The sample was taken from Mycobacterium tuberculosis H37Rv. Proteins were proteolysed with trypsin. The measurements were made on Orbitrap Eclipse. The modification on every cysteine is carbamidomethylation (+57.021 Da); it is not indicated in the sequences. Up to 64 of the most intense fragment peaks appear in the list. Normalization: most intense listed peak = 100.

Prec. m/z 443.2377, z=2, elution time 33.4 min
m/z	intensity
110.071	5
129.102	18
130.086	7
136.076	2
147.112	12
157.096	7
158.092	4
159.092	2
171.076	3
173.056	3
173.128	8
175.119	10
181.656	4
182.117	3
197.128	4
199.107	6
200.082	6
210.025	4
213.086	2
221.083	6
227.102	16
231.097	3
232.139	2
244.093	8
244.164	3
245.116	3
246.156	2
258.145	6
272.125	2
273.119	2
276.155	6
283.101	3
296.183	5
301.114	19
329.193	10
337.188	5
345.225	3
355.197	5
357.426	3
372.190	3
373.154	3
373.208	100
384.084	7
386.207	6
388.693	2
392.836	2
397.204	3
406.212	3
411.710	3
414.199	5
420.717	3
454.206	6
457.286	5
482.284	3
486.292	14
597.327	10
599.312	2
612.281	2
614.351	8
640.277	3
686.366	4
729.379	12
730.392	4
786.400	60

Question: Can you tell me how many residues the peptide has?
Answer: The peptide has 8 residues.

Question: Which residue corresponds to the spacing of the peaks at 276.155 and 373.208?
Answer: Subtraction gives 97.053, which matches the residue mass of proline (P) (97.053).

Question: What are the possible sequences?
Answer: VGDQLPEK [99%]

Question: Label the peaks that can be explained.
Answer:
129.10: a2
130.09: y1-NH3
147.11: y1
157.10: b2
173.06: internal GD
199.11: internal PE-CO
227.10: internal PE
244.09: internal DQ
258.15: y2-H2O
272.13: b3
276.16: y2
301.11: internal GDQ
355.20: y3-H2O
373.21: y3
414.20: internal GDQL
486.29: y4
597.33: y5-NH3
614.35: y5
729.38: y6
786.40: y7

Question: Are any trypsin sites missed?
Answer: Missed sites: 0.

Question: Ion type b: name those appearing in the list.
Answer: b2 and b3.

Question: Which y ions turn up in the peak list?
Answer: y1, y2, y3, y4, y5, y6 and y7.